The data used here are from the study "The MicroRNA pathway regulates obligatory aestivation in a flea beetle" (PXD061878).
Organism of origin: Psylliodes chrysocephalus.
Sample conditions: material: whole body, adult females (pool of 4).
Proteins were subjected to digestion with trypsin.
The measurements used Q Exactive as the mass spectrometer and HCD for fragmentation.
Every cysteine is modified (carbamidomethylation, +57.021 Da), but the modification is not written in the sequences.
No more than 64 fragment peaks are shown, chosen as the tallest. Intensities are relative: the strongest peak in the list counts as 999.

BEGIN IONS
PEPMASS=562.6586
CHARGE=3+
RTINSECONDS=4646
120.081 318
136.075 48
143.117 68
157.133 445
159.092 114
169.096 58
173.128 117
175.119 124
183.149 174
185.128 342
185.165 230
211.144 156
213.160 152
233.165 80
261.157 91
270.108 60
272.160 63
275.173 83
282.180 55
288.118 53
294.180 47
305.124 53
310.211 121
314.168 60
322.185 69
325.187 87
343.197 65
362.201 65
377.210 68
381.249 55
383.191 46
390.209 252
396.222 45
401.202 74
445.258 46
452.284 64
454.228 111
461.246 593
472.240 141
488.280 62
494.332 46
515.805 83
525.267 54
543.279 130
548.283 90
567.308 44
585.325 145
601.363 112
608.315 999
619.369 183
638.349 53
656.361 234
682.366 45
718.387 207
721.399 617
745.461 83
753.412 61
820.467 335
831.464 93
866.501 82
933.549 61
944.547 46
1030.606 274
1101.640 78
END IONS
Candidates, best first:
1. ALESAIAPIVIFATNR: 99%
Modified residues: none | Molecular formula: C77H128N20O22 | Calculated monoisotopic mass: 1684.9512 Da | Matched intensity: 77% | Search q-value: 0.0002 | Protein's organism: Psylliodes chrysocephalus | Order not fixed by the main ion series: A1-L2, T14-N15
Matched peaks:
immonium F	120.081
a2	157.133
AP internal	169.096
y1	175.119
PI-CO internal	183.149
b2	185.128
IV-CO internal	185.165
PI internal	211.144
IV internal	213.160
IF-CO internal	233.165
IF internal	261.157
ESA-H2O internal	270.108
SAI internal	272.160
IAP internal	282.180
ESA internal	288.118
PIV internal	310.211
b3	314.168
SAIA internal	343.197
APIV internal	381.249
b4-H2O	383.191
y3	390.209
b4	401.202
b5-H2O	454.228
y4	461.246
b5	472.240
y9++	515.805
b6-H2O	567.308
b6	585.325
y5	608.315
b7-H2O	638.349
b7	656.361
y6	721.399
b8	753.412
y7	820.467
b9	866.501
y8	933.549
y9	1030.606
y10	1101.640